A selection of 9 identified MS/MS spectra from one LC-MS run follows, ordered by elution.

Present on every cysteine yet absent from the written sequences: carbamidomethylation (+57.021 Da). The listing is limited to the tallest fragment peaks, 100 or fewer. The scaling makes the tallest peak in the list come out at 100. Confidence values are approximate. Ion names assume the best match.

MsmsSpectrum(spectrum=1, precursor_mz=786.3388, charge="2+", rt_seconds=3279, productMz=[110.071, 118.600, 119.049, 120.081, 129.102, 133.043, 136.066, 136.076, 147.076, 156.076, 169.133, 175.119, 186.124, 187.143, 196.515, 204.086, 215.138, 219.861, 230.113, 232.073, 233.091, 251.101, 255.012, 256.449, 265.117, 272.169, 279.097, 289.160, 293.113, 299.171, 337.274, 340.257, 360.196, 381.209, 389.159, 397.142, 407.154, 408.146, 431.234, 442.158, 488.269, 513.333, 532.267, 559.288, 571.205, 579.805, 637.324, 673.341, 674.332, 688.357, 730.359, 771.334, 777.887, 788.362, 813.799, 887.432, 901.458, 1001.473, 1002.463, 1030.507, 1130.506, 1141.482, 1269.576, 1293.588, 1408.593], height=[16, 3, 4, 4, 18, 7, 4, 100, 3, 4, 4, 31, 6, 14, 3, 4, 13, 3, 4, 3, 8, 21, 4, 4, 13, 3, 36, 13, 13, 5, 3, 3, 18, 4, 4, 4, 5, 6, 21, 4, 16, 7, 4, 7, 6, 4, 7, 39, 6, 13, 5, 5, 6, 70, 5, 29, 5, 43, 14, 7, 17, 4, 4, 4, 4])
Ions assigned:
| m/z | ion |
|---|---|
| 175.12 | y1 |
| 289.16 | y2 |
| 360.20 | y3 |
| 431.23 | y4 |
| 559.29 | y5 |
| 673.34 | y6 |
| 788.36 | y7 |
| 887.43 | y8 |
| 1001.47 | y9 |
| 1130.51 | y10 |
| 1293.59 | y11 |
| 1408.59 | y12 |
| 279.10 | b2 |
| 442.16 | b3 |
| 571.21 | b4 |
| 771.33 | y7-NH3 |
| 251.10 | a2 |
| 265.12 | int YE-CO |
| 293.11 | int YE |
| 407.15 | int YEN |
| 136.08 | immonium Y |
Peptide: YDYENVDNQAANR
Confidence in the match: 99%

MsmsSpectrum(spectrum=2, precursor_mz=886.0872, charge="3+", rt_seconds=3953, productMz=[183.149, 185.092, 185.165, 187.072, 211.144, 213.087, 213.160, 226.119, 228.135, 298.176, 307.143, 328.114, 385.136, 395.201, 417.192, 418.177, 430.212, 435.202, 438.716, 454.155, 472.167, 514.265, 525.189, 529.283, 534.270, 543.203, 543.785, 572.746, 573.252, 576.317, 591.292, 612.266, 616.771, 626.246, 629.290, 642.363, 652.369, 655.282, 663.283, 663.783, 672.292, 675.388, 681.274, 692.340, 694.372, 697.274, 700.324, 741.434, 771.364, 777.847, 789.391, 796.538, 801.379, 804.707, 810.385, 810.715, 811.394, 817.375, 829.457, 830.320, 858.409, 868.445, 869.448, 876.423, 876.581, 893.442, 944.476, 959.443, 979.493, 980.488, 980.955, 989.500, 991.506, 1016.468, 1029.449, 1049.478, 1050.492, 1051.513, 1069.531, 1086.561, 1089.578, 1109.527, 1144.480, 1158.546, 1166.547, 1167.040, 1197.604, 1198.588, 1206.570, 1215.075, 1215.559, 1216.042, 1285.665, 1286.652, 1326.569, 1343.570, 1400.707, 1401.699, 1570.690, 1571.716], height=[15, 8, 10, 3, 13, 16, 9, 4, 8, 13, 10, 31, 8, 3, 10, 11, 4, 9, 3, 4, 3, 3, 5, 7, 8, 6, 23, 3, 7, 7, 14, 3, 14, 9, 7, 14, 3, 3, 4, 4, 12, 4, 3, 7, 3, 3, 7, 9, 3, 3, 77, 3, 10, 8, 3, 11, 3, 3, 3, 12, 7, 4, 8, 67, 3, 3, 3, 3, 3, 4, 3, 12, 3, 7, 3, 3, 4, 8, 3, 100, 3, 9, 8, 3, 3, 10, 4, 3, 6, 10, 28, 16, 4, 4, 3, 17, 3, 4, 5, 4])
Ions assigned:
| m/z | ion |
|---|---|
| 307.14 | y2 |
| 435.20 | y3 |
| 534.27 | y4 |
| 591.29 | y5 |
| 692.34 | y6 |
| 789.39 | y7 |
| 395.20 | y7++ |
| 876.42 | y8 |
| 438.72 | y8++ |
| 989.50 | y9 |
| 1086.56 | y10 |
| 543.79 | y10++ |
| 1285.67 | y12 |
| 893.44 | y17++ |
| 979.49 | y19++ |
| 1051.51 | y21++ |
| 1166.55 | y23++ |
| 1215.08 | y24++ |
| 810.39 | y24+++ |
| 228.14 | b3 |
| 612.27 | b7 |
| 1570.69 | b17 |
| 417.19 | y3-H2O |
| 418.18 | y3-NH3 |
| 858.41 | y8-H2O |
| 1069.53 | y10-NH3 |
| 1197.60 | y11-NH3 |
| 1167.04 | b25-NH3++ |
| 183.15 | int LP-CO |
| 185.09 | int SP |
| 187.07 | int AD |
| 211.14 | int LP |
| 213.09 | int PD |
| 226.12 | int QP |
| 298.18 | int PLS |
| 328.11 | int PDD |
| 385.14 | int PDDG |
| 472.17 | int PDDGS |
| 543.20 | int PDDGSA |
Peptide: GGLPDDGSATADKADAQPLSPTGVQCK
Confidence in the match: 99%

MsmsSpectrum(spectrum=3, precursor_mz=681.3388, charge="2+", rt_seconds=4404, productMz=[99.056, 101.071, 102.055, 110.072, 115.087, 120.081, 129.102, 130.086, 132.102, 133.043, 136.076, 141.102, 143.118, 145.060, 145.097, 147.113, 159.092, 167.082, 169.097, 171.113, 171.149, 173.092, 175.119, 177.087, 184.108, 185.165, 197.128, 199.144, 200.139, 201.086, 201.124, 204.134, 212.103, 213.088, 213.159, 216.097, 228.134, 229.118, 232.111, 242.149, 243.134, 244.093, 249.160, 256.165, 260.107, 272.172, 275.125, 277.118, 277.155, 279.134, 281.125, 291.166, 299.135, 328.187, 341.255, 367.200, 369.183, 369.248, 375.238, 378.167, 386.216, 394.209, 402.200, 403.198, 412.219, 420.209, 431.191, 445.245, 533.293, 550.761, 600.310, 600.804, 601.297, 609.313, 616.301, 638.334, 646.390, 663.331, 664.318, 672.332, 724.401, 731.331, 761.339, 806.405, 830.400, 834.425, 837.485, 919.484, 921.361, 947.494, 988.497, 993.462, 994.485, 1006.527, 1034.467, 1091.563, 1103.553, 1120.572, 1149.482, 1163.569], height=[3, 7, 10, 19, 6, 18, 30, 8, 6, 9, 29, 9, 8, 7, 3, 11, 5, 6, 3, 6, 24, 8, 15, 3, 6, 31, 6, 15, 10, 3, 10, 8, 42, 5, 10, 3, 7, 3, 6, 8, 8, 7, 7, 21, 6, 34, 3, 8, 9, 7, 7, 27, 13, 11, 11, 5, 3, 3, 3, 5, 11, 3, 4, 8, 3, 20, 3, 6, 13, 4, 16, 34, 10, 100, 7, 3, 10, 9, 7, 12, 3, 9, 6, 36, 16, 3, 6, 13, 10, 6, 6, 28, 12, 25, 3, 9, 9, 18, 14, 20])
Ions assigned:
| m/z | ion |
|---|---|
| 147.11 | y1 |
| 204.13 | y2 |
| 291.17 | y3 |
| 420.21 | y4 |
| 533.29 | y5 |
| 806.41 | y7 |
| 919.48 | y8 |
| 1006.53 | y9 |
| 1120.57 | y10 |
| 609.31 | y11++ |
| 145.06 | b2 |
| 129.10 | y1-H2O |
| 130.09 | y1-NH3 |
| 402.20 | y4-H2O |
| 1103.55 | y10-NH3 |
| 600.31 | y11-H2O++ |
| 600.80 | y11-NH3++ |
| 672.33 | precursor-H2O++ |
| 281.13 | int SPN-H2O |
| 299.14 | int SPN |
| 412.22 | int PNSL |
| 102.06 | immonium E |
| 133.04 | immonium C(cam) |
Peptide: GSPNSLCLLESGK
Confidence in the match: 99%

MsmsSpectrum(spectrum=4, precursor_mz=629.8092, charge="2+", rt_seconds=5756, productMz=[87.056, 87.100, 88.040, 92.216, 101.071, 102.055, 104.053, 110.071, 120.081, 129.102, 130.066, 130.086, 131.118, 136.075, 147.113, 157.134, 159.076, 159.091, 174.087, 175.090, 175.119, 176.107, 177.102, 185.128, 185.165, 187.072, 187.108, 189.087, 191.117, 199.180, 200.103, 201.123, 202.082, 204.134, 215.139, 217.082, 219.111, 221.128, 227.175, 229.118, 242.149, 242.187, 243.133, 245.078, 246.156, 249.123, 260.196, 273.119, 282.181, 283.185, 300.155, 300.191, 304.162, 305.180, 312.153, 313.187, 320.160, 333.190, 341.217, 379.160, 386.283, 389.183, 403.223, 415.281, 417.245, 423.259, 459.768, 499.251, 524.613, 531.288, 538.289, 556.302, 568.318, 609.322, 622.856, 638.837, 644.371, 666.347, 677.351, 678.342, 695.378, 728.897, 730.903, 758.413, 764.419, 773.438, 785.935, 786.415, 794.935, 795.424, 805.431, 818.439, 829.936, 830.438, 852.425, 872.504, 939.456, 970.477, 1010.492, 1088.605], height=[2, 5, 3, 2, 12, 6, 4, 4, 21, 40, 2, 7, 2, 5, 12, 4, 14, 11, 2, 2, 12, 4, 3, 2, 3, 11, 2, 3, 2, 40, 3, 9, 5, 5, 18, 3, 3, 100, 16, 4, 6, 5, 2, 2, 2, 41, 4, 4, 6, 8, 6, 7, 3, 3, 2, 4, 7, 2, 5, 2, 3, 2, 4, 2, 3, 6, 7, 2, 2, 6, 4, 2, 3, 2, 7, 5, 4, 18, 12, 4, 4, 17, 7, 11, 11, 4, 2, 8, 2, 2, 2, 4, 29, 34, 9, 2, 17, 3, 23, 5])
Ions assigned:
| m/z | ion |
|---|---|
| 147.11 | y1 |
| 260.20 | y2 |
| 423.26 | y3 |
| 538.29 | y4 |
| 609.32 | y5 |
| 666.35 | y6 |
| 852.43 | y7 |
| 939.46 | y8 |
| 1010.49 | y9 |
| 249.12 | b2 |
| 320.16 | b3 |
| 129.10 | y1-H2O |
| 130.09 | y1-NH3 |
| 242.19 | y2-H2O |
| 389.18 | b4-H2O |
| 221.13 | a2 |
| 88.04 | immonium D |
| 120.08 | immonium F |
| 136.08 | immonium Y |
| 159.09 | immonium W |
Peptide: TFASWGADYLK
Confidence in the match: 99%

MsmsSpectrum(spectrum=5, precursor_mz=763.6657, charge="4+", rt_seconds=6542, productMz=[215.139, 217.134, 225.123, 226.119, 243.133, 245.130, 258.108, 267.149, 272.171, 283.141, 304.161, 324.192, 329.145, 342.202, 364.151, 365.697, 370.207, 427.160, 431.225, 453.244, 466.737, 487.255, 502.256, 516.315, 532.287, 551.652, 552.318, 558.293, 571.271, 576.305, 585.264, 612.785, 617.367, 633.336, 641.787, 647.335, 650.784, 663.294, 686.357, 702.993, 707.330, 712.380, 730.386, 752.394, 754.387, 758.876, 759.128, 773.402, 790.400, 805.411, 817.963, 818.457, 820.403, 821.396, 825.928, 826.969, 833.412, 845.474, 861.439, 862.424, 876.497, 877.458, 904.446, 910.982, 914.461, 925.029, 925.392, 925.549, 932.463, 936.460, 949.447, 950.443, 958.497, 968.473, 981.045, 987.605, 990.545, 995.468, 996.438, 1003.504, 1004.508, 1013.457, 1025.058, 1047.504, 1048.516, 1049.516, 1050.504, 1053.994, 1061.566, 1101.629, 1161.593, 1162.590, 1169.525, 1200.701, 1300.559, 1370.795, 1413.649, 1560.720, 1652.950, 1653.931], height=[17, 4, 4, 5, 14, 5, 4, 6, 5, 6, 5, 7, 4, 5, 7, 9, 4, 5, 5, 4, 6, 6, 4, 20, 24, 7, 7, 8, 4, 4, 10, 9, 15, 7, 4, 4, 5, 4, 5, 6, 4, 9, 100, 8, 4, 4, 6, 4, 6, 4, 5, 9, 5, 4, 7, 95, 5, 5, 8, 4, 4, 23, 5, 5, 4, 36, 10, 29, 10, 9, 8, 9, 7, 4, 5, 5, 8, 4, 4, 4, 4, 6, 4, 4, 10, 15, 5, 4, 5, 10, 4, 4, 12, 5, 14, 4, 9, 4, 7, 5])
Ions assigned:
| m/z | ion |
|---|---|
| 516.32 | y5 |
| 617.37 | y6 |
| 1101.63 | y11 |
| 1200.70 | y12 |
| 1370.80 | y14 |
| 1652.95 | y17 |
| 826.97 | y17++ |
| 551.65 | y17+++ |
| 876.50 | y18++ |
| 925.03 | y19++ |
| 1025.06 | y21++ |
| 243.13 | b2 |
| 342.20 | b3 |
| 576.31 | b5 |
| 790.40 | b7 |
| 861.44 | b8 |
| 932.46 | b9 |
| 1003.50 | b10 |
| 817.96 | y17-H2O++ |
| 818.46 | y17-NH3++ |
| 981.05 | y20-NH3++ |
| 225.12 | b2-H2O |
| 324.19 | b3-H2O |
| 487.26 | b4-H2O |
| 558.29 | b5-H2O |
| 914.46 | b9-H2O |
| 215.14 | a2 |
| 258.11 | int DAA |
| 283.14 | int PGQ |
| 329.15 | int DAAA |
| 370.21 | int PSGK |
| 453.24 | int PGQGL |
| 552.32 | int PGQGLV |
| 1004.51 | b10 iso1 |
Peptide: ELVYAVDAAAAEPVPGQGLVNGSLLTPSGKK
Confidence in the match: 99%

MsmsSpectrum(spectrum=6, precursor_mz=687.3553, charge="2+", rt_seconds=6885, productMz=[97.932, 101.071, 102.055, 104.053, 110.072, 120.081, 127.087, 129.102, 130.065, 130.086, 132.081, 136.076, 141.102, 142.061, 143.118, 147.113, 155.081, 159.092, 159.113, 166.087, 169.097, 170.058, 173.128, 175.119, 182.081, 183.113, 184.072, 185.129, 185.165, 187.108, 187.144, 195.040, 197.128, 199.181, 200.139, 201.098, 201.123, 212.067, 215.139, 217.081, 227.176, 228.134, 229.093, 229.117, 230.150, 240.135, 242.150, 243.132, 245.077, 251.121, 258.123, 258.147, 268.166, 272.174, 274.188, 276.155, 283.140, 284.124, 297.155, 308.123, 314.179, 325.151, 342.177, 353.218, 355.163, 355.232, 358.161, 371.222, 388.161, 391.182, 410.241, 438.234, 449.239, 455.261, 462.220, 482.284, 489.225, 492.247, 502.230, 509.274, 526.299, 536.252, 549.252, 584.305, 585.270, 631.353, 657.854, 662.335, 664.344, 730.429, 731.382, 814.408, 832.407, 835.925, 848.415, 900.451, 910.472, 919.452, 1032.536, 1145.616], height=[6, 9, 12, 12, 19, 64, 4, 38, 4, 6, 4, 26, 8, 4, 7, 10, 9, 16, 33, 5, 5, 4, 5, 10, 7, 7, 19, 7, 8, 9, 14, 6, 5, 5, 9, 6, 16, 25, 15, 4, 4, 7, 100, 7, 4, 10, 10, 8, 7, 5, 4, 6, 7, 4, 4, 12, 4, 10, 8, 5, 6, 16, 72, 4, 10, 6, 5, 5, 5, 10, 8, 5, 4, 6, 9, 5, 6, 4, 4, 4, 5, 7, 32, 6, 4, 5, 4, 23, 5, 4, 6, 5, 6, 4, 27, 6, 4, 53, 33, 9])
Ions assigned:
| m/z | ion |
|---|---|
| 147.11 | y1 |
| 276.16 | y2 |
| 391.18 | y3 |
| 462.22 | y4 |
| 549.25 | y5 |
| 662.34 | y6 |
| 848.42 | y7 |
| 919.45 | y8 |
| 1032.54 | y9 |
| 1145.62 | y10 |
| 229.09 | b2 |
| 342.18 | b3 |
| 455.26 | b4 |
| 526.30 | b5 |
| 129.10 | y1-H2O |
| 130.09 | y1-NH3 |
| 258.15 | y2-H2O |
| 212.07 | b2-NH3 |
| 325.15 | b3-NH3 |
| 438.23 | b4-NH3 |
| 509.27 | b5-NH3 |
| 201.10 | a2 |
| 314.18 | a3 |
| 173.13 | int LS-CO |
| 183.11 | int LS-H2O |
| 185.13 | int LA |
| 199.18 | int LL-CO |
| 200.14 | int NL-CO |
| 201.12 | int LS |
| 217.08 | int DE-CO |
| 227.18 | int LL |
| 228.13 | int NL |
| 245.08 | int DE |
| 258.12 | int AW |
| 102.06 | immonium E |
| 159.09 | immonium W |
Peptide: NNLLAWLSADEK
Confidence in the match: 99%

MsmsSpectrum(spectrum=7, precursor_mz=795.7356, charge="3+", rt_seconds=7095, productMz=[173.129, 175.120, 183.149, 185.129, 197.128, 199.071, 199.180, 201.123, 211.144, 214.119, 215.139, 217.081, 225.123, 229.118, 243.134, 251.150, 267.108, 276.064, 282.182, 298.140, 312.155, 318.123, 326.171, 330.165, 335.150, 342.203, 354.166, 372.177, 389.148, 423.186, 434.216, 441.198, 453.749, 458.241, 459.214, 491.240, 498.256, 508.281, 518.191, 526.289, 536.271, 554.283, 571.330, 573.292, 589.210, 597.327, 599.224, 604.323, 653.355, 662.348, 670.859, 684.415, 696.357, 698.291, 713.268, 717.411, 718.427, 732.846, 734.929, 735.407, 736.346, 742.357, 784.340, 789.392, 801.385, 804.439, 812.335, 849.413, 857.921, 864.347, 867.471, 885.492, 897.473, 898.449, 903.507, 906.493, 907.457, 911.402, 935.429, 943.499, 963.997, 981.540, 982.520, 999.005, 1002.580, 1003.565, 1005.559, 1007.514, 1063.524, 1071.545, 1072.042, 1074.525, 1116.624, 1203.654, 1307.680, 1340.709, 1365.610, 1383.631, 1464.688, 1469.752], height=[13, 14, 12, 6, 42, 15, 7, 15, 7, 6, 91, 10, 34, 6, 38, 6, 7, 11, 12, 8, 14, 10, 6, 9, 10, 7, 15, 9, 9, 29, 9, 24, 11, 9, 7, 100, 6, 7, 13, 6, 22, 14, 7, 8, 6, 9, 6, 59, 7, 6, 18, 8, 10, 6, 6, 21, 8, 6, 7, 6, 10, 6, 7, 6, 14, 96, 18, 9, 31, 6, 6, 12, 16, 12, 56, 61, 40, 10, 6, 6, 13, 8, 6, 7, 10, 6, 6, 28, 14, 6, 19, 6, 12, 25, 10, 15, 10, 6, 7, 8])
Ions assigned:
| m/z | ion |
|---|---|
| 175.12 | y1 |
| 335.15 | y2 |
| 434.22 | y3 |
| 491.24 | y4 |
| 604.32 | y5 |
| 717.41 | y6 |
| 804.44 | y7 |
| 903.51 | y8 |
| 1002.58 | y9 |
| 1116.62 | y10 |
| 1203.65 | y11 |
| 1340.71 | y12 |
| 670.86 | y12++ |
| 1469.75 | y13 |
| 857.92 | y15++ |
| 907.46 | y16++ |
| 964.00 | y17++ |
| 1007.51 | y18++ |
| 1072.04 | y19++ |
| 243.13 | b2 |
| 372.18 | b3 |
| 1383.63 | b12 |
| 318.12 | y2-NH3 |
| 885.49 | y8-H2O |
| 662.35 | y12-NH3++ |
| 849.41 | y15-NH3++ |
| 999.01 | y18-NH3++ |
| 1063.52 | y19-NH3++ |
| 225.12 | b2-H2O |
| 354.17 | b3-H2O |
| 441.20 | b4-H2O |
| 554.28 | b5-H2O |
| 653.36 | b6-H2O |
| 1365.61 | b12-H2O |
| 1464.69 | b13-H2O |
| 732.85 | b13-H2O++ |
| 215.14 | a2 |
| 173.13 | int SL-CO |
| 199.07 | int ES-H2O |
| 201.12 | int SL |
| 214.12 | int VN |
| 217.08 | int ES |
| 267.11 | int EH |
| 312.16 | int LES-H2O |
| 330.17 | int LES |
| 458.24 | int LVNM |
Peptide: ELESLVNMEHSNVVSLLGVCR
Confidence in the match: 99%

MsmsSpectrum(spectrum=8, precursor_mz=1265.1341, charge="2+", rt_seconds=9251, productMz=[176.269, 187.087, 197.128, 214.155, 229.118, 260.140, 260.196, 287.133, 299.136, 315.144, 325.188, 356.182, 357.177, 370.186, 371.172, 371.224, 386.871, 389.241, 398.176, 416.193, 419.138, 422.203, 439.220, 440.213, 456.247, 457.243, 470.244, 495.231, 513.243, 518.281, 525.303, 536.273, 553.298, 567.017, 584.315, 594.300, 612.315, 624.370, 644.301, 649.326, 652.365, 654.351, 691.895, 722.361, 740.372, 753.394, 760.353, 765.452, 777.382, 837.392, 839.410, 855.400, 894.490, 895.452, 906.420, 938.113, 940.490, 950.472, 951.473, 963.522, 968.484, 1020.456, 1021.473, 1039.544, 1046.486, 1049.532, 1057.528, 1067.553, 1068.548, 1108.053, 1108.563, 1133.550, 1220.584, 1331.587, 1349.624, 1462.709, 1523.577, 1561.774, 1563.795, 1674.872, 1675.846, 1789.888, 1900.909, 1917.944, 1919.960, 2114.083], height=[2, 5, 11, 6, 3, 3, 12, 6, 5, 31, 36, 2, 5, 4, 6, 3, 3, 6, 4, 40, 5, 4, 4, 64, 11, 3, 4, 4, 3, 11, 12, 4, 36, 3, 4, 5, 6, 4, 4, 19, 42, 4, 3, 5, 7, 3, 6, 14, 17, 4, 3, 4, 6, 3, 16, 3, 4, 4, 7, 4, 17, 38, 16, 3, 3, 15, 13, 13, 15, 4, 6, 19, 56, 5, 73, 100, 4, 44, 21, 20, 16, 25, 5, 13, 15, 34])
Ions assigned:
| m/z | ion |
|---|---|
| 260.20 | y2 |
| 389.24 | y3 |
| 518.28 | y4 |
| 649.33 | y5 |
| 777.38 | y6 |
| 906.42 | y7 |
| 1020.46 | y8 |
| 1133.55 | y9 |
| 1220.58 | y10 |
| 1349.62 | y11 |
| 1462.71 | y12 |
| 1561.77 | y13 |
| 1674.87 | y14 |
| 1789.89 | y15 |
| 895.45 | y15++ |
| 1917.94 | y16 |
| 2114.08 | y18 |
| 1057.53 | y18++ |
| 1108.05 | y19++ |
| 315.14 | b3 |
| 416.19 | b4 |
| 513.24 | b5 |
| 612.32 | b6 |
| 740.37 | b7 |
| 855.40 | b8 |
| 968.48 | b9 |
| 1067.55 | b10 |
| 371.22 | y3-H2O |
| 760.35 | y6-NH3 |
| 1900.91 | y16-NH3 |
| 495.23 | b5-H2O |
| 594.30 | b6-H2O |
| 722.36 | b7-H2O |
| 837.39 | b8-H2O |
| 950.47 | b9-H2O |
| 1049.53 | b10-H2O |
| 584.32 | a6 |
| 940.49 | a9 |
| 197.13 | int PV |
| 229.12 | int DL |
| 325.19 | int PVQ |
| 357.18 | int QDL |
| 440.21 | int PVQD |
| 456.25 | int VQDL |
| 553.30 | int PVQDL |
| 652.37 | int PVQDLV |
| 1068.55 | b10 iso1 |
| 1108.56 | y19++ iso1 |
Peptide: AGWTPVQDLVIESLNEQMEELK
Confidence in the match: 99%

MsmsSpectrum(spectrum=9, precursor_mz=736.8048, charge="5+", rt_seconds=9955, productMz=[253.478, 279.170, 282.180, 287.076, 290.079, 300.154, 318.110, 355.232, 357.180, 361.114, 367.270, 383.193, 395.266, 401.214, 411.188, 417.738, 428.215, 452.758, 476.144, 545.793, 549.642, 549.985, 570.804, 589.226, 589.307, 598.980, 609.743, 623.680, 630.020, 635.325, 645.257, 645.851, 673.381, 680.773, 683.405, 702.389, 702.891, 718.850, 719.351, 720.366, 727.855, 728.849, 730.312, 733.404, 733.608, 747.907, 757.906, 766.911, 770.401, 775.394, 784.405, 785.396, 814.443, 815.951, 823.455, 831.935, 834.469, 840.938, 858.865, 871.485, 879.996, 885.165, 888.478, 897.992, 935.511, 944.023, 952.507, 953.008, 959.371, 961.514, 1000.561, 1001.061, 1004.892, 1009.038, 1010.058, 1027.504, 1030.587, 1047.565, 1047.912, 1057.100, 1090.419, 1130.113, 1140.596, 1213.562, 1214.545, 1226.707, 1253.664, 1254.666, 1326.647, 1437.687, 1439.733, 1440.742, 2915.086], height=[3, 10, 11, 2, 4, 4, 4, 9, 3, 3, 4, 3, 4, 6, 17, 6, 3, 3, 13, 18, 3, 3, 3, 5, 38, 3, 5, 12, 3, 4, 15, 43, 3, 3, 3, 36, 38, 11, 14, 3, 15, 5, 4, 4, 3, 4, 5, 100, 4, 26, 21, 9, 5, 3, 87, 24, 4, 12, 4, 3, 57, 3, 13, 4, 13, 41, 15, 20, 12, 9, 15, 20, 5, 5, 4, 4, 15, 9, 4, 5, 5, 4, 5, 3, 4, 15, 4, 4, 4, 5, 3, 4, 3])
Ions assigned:
| m/z | ion |
|---|---|
| 401.21 | y3 |
| 635.33 | y5 |
| 452.76 | y7++ |
| 545.79 | y9++ |
| 589.31 | y10++ |
| 645.85 | y11++ |
| 702.39 | y12++ |
| 766.91 | y13++ |
| 823.46 | y14++ |
| 880.00 | y15++ |
| 944.02 | y16++ |
| 1000.56 | y17++ |
| 1057.10 | y18++ |
| 885.17 | y23+++ |
| 428.22 | b4 |
| 1027.50 | b9 |
| 727.86 | b13++ |
| 784.41 | b14++ |
| 840.94 | b15++ |
| 961.51 | b17++ |
| 757.91 | y13-H2O++ |
| 814.44 | y14-H2O++ |
| 871.49 | y15-NH3++ |
| 935.51 | y16-NH3++ |
| 411.19 | b4-NH3 |
| 1437.69 | b13-NH3 |
| 718.85 | b13-H2O++ |
| 719.35 | b13-NH3++ |
| 775.39 | b14-H2O++ |
| 831.94 | b15-H2O++ |
| 888.48 | b16-H2O++ |
| 952.51 | b17-H2O++ |
| 953.01 | b17-NH3++ |
| 1009.04 | b18-H2O++ |
| 1130.11 | b20-H2O++ |
| 733.40 | precursor-NH3^5 |
| 300.15 | int IGE |
| 355.23 | int LLQ |
| 702.89 | y12++ iso1 |
| 733.61 | precursor-NH3^5 iso1 |
| 1001.06 | y17++ iso1 |
Peptide: QIGEIEEDLRDGVLLLQLLEIISGERLPHPER
Confidence in the match: 99%

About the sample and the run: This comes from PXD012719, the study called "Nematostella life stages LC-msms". Species: Nematostella vectensis. Proteins were subjected to digestion with trypsin. Precursors were fragmented using HCD; instrument: Q Exactive.